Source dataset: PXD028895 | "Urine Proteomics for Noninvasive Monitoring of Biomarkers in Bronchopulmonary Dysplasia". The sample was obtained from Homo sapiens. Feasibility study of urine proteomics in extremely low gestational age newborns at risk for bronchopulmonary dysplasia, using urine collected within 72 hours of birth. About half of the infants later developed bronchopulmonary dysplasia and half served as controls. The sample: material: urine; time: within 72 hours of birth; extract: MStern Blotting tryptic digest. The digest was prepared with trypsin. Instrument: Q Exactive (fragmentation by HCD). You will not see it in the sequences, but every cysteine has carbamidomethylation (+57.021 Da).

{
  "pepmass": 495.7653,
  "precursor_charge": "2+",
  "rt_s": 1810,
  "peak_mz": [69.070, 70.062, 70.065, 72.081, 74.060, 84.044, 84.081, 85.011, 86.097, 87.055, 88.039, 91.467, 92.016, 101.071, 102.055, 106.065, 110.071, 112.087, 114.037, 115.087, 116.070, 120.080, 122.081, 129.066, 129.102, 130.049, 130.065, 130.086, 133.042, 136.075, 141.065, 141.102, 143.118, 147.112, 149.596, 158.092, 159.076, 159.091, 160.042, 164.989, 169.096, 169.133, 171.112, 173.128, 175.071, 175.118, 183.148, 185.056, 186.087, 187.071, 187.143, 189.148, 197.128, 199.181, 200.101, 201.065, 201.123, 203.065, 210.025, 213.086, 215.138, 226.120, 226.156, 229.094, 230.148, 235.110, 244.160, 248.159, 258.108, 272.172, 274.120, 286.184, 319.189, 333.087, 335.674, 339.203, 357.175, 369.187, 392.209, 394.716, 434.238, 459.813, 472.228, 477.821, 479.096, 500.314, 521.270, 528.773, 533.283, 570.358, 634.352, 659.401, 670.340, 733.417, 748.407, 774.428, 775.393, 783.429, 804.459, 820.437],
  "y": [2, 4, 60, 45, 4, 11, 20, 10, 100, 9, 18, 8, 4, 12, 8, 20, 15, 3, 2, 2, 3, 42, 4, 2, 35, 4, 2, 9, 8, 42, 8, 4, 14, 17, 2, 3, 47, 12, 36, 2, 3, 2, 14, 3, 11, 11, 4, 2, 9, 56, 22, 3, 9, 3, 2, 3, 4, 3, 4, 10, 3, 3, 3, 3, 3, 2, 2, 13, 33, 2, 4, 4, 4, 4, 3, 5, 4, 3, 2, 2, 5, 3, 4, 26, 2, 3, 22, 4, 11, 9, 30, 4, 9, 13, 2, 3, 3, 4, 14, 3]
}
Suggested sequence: DAAVISWTK (high, 99%)
Calculated mass: 989.5182 Da
Mass error: -2.2 ppm
Species: Homo sapiens
Peak labels:
- immonium L/I, 86.097
- b2, 187.071
- a2, 159.076
- immonium V, 72.081
- y1-18, 129.102
- b3, 258.108
- y5, 634.352
- y4, 521.270
- immonium K-17, 84.081
- a1, 88.039
- y1, 147.112
- y7, 804.459
- y2, 248.159
- y6, 733.417
- immonium W, 159.091
- y1-17, 130.086
- y3, 434.238
- immonium T, 74.060
- b4, 357.175
- y2-18, 230.148